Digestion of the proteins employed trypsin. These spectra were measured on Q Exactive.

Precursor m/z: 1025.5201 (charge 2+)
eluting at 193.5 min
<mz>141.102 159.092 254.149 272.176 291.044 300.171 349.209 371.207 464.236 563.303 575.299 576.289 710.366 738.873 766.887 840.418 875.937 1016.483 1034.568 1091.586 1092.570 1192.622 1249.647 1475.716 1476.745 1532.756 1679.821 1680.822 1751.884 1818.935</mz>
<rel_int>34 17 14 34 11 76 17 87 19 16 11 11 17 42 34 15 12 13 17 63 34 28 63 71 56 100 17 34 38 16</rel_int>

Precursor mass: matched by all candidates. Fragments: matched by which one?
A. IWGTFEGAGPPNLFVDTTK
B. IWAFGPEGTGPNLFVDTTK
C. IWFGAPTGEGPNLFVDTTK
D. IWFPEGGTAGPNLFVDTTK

Option B. Ion matches (b and y): 8 for A, 17 for B, 11 for C and 9 for D.

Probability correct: 99%
Fragment assignments:
ion	m/z
y3+	349.209
y4+	464.236
y5+	563.303
y6+	710.366
y9+	1034.568
y10+	1091.586
y11+	1192.622
y12+	1249.647
y15+	1532.756
y15++	766.887
y16+	1679.821
y16++	840.418
y17++	875.937
b2+	300.171
b3+	371.207
b5+	575.299
b10+	1016.483
a2+	272.176
imm W	159.092